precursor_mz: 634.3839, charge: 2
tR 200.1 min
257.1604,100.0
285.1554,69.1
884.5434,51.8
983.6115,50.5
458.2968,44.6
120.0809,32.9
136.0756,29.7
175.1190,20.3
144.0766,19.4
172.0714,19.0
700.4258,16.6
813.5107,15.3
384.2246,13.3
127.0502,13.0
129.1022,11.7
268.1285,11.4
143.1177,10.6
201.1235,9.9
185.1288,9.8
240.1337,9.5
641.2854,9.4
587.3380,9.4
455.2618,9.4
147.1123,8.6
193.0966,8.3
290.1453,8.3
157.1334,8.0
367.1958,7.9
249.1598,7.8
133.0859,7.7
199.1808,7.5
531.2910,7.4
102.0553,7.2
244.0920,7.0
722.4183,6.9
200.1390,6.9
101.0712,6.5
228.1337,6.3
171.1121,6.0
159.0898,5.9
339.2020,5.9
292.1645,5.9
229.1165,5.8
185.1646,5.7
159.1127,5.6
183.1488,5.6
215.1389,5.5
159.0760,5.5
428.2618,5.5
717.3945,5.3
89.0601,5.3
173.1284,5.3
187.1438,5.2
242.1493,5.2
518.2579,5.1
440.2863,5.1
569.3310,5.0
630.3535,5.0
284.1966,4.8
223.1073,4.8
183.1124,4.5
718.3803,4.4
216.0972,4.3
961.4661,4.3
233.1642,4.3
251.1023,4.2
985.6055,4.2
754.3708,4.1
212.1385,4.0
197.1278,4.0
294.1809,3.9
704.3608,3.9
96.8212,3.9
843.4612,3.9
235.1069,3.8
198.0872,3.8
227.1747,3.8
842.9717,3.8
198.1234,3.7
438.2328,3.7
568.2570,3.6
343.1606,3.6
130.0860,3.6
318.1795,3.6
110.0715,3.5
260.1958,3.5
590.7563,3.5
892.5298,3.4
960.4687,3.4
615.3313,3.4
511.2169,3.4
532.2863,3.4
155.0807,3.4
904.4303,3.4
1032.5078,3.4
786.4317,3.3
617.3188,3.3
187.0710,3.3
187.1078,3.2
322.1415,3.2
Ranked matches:
1. [Carbamidomethyl]-NLVALLEPTLK	80%
Peak assignments: 147.1123 [y1], 260.1958 [y2], 458.2968 [y4], 587.3380 [y5], 700.4258 [y6], 813.5107 [y7], 884.5434 [y8], 983.6115 [y9], 172.0714 [b1], 285.1554 [b2], 384.2246 [b3], 455.2618 [b4], 129.1022 [y1-H2O], 130.0860 [y1-NH3], 440.2863 [y4-H2O], 569.3310 [y5-H2O], 268.1285 [b2-NH3], 367.1958 [b3-NH3], 438.2328 [b4-NH3], 144.0766 [a1], 257.1604 [a2], 143.1177 [VA-CO internal], 157.1334 [AL-CO internal], 171.1121 [VA internal], 185.1288 [AL internal], 187.1438 [TL-CO internal], 197.1278 [TL-H2O internal], 199.1808 [LL-CO internal], 215.1389 [TL internal], 227.1747 [LL internal], 284.1966 [LVA internal], 102.0553 [immonium E]

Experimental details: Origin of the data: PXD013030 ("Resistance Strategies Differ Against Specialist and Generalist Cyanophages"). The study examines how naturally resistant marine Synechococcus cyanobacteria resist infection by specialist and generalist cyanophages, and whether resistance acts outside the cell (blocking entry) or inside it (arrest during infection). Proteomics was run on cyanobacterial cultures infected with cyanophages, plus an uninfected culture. Recorded for this sample: organism: Synechococcus; treatment: cyanophage infection. The digesting enzyme was trypsin. Tandem mass spectra were obtained on Q Exactive by means of HCD fragmentation.